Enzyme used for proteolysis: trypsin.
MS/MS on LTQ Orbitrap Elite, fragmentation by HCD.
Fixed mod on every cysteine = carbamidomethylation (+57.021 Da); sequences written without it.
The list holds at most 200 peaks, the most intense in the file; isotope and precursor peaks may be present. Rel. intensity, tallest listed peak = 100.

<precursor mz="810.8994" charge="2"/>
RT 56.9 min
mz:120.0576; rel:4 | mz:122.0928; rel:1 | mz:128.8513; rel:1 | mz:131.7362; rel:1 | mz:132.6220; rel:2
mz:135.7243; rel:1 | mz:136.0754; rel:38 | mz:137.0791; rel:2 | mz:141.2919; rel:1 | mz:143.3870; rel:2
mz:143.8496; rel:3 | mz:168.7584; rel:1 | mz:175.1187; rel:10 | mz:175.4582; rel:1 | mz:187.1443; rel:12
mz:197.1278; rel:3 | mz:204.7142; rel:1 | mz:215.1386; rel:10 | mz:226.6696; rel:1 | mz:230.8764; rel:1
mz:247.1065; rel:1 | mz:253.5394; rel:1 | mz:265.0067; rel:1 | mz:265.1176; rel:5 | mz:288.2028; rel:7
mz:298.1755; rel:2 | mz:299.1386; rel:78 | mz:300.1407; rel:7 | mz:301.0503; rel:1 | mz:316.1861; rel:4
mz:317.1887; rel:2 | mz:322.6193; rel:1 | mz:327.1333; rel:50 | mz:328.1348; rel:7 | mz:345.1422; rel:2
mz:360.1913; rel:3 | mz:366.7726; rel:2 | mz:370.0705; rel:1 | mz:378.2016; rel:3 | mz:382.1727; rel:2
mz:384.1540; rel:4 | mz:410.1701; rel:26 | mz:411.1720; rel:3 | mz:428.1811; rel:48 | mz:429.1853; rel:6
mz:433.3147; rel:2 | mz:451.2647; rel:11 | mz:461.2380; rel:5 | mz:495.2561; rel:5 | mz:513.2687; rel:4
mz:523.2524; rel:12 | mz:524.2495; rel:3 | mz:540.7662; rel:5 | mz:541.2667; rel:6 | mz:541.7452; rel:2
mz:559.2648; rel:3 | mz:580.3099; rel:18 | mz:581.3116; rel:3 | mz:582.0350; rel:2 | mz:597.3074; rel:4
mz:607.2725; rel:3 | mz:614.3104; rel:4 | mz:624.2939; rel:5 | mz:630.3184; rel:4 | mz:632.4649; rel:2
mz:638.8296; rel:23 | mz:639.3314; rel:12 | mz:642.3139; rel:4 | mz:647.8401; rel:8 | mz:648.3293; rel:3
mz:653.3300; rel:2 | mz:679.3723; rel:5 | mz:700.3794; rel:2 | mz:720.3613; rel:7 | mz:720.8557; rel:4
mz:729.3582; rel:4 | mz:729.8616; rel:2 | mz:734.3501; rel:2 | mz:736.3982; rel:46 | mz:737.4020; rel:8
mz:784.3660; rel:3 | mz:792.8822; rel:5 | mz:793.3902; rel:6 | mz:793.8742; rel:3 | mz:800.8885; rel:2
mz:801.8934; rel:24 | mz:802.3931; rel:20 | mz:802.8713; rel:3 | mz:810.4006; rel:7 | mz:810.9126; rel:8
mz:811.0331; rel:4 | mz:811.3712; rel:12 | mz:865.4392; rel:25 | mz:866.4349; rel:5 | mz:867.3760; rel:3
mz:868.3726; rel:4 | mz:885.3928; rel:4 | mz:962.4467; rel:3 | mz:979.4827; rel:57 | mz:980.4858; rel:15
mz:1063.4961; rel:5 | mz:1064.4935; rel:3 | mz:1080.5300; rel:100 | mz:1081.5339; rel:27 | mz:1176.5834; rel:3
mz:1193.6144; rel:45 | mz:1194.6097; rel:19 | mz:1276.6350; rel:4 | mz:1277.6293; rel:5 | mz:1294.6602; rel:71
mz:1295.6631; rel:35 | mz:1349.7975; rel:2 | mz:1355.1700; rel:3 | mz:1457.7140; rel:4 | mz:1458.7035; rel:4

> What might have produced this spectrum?
YYTLTNEGVEYLR
Confidence: high, 99%
Alternative assignments: none in contention

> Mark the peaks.
136.08 → immonium Y
137.08 → immonium Y isotope
175.12 → y(1)
187.14 → int(TL-CO)
197.13 → int(TL-H2O)
215.14 → int(TL)
247.11 → int(YT-H2O)
265.12 → int(YT)
288.20 → y(2)
298.18 → int(TLT-H2O)
299.14 → a(2)
300.14 → a(2) isotope
316.19 → int(TLT)
317.19 → int(TLT) isotope
327.13 → b(2)
328.13 → b(2) isotope
345.14 → int(TNE)
360.19 → y(6)-NH3++
378.20 → int(YTL)
410.17 → b(3)-H2O
411.17 → b(3)-H2O isotope
428.18 → b(3)
429.19 → b(3) isotope
451.26 → y(3)
513.27 → a(4)
523.25 → b(4)-H2O
540.77 → y(9)++
541.27 → b(4)
580.31 → y(4)
581.31 → y(4) isotope
597.31 → y(10)++
624.29 → b(5)-H2O
638.83 → y(11)-H2O++
639.33 → y(11)-H2O++ isotope
642.31 → b(5)
647.84 → y(11)++
679.37 → y(5)
720.36 → y(12)-H2O++
729.36 → y(12)++
729.86 → y(12)++ isotope
736.40 → y(6)
737.40 → y(6) isotope
801.89 → precursor-H2O++
802.39 → precursor-H2O++ isotope
865.44 → y(7)
866.43 → y(7) isotope
867.38 → b(7)-H2O
868.37 → b(7)-NH3
885.39 → b(7)
962.45 → y(8)-NH3
979.48 → y(8)
980.49 → y(8) isotope
1063.50 → y(9)-NH3
1064.49 → y(9)-NH3 isotope
1080.53 → y(9)
1081.53 → y(9) isotope
1176.58 → y(10)-NH3
1193.61 → y(10)
1194.61 → y(10) isotope
1277.63 → y(11)-NH3
1294.66 → y(11)
1295.66 → y(11) isotope
1457.71 → y(12)

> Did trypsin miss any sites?
No missed cleavages.

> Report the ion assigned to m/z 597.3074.
m/z 597.3074 is labelled y(10)++, which refers to the last 10 residues (LTNEGVEYLR), charge 2+.